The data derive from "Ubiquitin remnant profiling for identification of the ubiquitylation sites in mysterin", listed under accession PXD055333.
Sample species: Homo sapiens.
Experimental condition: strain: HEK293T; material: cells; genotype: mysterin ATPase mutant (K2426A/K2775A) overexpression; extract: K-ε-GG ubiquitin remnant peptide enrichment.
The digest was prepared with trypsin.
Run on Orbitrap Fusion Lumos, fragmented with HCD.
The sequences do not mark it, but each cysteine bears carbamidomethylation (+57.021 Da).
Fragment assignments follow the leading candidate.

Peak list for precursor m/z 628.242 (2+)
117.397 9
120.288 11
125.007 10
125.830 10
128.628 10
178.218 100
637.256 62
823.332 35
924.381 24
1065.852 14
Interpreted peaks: y5 (637.256), y6 +W (823.332), y7 +T (924.381)
Peptide: GNCTWGMNCR (90%)
Mods: only the fixed ones
Theoretical neutral mass: 1254.4692 Da
Backbone bonds with an ion: 3 of 9
From protein: Zinc finger CCCH domain-containing protein 18 (ZC3H18, Q86VM9)
Protein positions: 230-239
Measured neutral mass: 1254.469 Da
Stretches of unproven order: G1-C3, G6-R10